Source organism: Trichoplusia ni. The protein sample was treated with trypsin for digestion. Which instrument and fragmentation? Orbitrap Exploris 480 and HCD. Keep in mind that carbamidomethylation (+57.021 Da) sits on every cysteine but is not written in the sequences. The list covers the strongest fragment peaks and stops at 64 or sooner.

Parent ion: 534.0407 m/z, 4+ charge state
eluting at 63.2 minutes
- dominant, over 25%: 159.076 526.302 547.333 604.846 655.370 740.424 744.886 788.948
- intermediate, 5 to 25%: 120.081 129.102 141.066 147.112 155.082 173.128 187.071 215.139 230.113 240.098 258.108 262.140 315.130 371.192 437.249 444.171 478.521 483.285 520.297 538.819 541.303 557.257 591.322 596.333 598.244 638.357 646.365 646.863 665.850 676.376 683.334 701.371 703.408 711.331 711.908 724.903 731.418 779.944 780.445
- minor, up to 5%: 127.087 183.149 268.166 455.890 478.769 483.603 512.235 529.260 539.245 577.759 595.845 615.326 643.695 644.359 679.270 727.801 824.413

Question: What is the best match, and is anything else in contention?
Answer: GEQEIPGLTDGNVPRRLGPK
Certainty: firm, 99%

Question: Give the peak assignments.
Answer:
127.09 → PG-CO internal
129.10 → y1-H2O
147.11 → y1
155.08 → PG internal
159.08 → a2
187.07 → b2
215.14 → LT internal
230.11 → EQ-CO internal
240.10 → EQ-H2O internal
258.11 → EQ internal
268.17 → IPG internal
315.13 → b3
371.19 → QEI internal
437.25 → y12+++
444.17 → b4
526.30 → y15+++
529.26 → a5
538.82 → y10-NH3++
539.25 → b5-H2O
547.33 → y10++
557.26 → b5
595.85 → y11-H2O++
596.33 → y11-NH3++
604.85 → y11++
646.37 → y12-H2O++
646.86 → y12-NH3++
655.37 → y12++
683.33 → a7
711.33 → b7
711.91 → y13++
731.42 → y14-H2O++
740.42 → y14++
779.94 → y15-H2O++
780.45 → y15-H2O++ M+1
788.95 → y15++
824.41 → b8

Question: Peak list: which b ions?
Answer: b2, b3, b4, b5, b7 and b8.